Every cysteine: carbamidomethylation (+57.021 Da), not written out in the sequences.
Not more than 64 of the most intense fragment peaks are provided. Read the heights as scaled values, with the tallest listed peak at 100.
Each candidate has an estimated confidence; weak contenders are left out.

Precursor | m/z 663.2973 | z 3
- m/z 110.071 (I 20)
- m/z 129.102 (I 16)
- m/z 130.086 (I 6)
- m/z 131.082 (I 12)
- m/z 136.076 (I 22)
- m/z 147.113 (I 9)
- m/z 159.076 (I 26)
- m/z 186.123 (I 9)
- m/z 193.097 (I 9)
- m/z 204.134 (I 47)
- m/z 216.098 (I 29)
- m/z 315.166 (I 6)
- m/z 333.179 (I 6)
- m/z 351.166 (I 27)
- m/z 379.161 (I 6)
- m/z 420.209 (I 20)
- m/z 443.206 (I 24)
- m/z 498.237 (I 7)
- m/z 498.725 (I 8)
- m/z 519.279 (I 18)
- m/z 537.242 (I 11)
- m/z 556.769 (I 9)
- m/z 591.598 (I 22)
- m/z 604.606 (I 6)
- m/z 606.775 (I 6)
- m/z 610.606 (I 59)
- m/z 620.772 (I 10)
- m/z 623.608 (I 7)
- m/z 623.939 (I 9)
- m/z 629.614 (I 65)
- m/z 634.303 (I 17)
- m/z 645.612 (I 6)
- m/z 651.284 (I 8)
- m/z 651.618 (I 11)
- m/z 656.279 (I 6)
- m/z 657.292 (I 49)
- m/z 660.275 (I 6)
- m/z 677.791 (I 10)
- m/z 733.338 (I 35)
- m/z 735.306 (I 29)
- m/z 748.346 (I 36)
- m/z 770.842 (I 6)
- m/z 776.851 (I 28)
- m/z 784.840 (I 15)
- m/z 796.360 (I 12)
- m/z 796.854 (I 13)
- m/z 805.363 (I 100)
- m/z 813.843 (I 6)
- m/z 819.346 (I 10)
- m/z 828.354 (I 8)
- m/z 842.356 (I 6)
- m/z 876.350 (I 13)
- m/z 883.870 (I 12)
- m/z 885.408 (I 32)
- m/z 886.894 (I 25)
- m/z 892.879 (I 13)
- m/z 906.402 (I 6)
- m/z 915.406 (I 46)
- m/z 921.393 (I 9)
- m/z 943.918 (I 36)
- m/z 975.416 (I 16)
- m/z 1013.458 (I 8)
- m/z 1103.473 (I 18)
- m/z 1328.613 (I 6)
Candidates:
* TGGYGSHSEVQHNDVSEGK - 99%
Intensity explained: 91% | Backbone bonds with an ion: 17 of 18 | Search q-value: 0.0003 | Order taken from the database: S8-E9
Fragment assignments:
110.071,immonium H
129.102,y1-H2O
130.086,y1-NH3
131.082,a2
136.076,immonium Y
147.113,y1
159.076,b2
186.123,y2-H2O
204.134,y2
216.098,b3
315.166,y3-H2O
333.179,y3
351.166,a4
379.161,b4
420.209,y4
443.206,y8 2+
498.725,y9-NH3 2+
519.279,y5
556.769,y10 2+
591.598,y16 3+
610.606,y17 3+
620.772,b12 2+
629.614,y18 3+
634.303,y6
657.292,precursor-H2O 3+
660.275,b7
677.791,b13 2+
733.338,y13 2+
735.306,b14 2+
748.346,y7
776.851,y14 2+
784.840,b15 2+
796.360,y15-H2O 2+
796.854,y15-NH3 2+
805.363,y15 2+
819.346,b16-H2O 2+
828.354,b16 2+
876.350,b9
883.870,b17-H2O 2+
885.408,y8
886.894,y16 2+
892.879,b17 2+
906.402,y17-H2O 2+
915.406,y17 2+
921.393,b18 2+
943.918,y18 2+
975.416,b10
1013.458,y9
1103.473,b11
1328.613,y12

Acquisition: Sample details: run type: standard; material: synthetic tryptic peptide pool. The instrument was Orbitrap Fusion ETD, and the fragmentation method was HCD. Material: synthetic peptides.